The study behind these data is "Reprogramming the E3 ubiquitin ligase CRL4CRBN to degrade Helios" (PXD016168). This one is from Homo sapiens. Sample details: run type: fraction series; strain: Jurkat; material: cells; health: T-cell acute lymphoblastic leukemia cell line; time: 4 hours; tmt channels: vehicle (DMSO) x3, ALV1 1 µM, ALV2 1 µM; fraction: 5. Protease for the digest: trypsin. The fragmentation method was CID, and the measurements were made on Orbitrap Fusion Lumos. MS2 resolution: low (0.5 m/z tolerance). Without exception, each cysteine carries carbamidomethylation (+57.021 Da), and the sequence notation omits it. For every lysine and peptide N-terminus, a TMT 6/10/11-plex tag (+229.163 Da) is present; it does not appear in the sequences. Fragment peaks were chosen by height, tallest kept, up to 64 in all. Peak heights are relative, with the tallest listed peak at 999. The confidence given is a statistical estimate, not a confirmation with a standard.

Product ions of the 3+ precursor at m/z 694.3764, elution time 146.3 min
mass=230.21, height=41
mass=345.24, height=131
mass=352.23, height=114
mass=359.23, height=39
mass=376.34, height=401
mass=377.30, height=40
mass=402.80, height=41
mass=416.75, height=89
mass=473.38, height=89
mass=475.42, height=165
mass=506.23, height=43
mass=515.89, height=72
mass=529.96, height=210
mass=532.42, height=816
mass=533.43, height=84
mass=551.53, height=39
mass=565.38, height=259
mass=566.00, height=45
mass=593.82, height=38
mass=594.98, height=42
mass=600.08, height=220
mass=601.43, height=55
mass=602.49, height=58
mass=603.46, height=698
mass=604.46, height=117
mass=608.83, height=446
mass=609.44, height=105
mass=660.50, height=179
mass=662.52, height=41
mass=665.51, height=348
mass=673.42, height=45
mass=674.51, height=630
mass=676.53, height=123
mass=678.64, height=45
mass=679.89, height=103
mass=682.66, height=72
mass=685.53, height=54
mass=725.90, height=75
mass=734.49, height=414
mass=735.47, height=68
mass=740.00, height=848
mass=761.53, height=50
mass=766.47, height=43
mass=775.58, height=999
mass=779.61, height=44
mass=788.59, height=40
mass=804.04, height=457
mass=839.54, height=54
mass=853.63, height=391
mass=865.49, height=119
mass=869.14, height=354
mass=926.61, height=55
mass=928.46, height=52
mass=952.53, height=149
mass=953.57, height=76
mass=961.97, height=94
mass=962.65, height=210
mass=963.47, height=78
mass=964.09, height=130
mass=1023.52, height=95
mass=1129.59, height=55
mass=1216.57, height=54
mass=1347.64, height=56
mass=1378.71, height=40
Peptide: DSRDELLASMMAGVK, probability 99%
Modifications: only the fixed ones
Molecular formula: C82[13C]8H155N21[15N]2O28S2
Precursor error: +0.5 ppm
Explained intensity: 81%
Bond coverage: 12 of 14
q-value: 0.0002
From protein: Telomere length regulation protein TEL2 homolog (TELO2, Q9Y4R8)
Organism: Homo sapiens
Precursor neutral mass: 2080.107 Da
Order taken from the database: S2-D4
Peak identities: b1 345.24 | b4++ 352.23 | y1 376.34 | y1 iso1 377.30 | b5++ 416.75 | b6++ 473.38 | y2 475.42 | b7++ 529.96 | y3 532.42 | y3 iso1 533.43 | b8++ 565.38 | b9-H2O++ 600.08 | y4 603.46 | y4 iso1 604.46 | b9++ 608.83 | b10-H2O++ 665.51 | b10++ 674.51 | y5 734.49 | y5 iso1 735.47 | b11++ 740.00 | b12-H2O++ 766.47 | b12++ 775.58 | b13++ 804.04 | b14++ 853.63 | y6 865.49 | y14++ 869.14 | b6-NH3 928.46 | y7 952.53 | y7 iso1 953.57 | y8 1023.52 | b8 1129.59 | b9 1216.57 | b10 1347.64 | y11 1378.71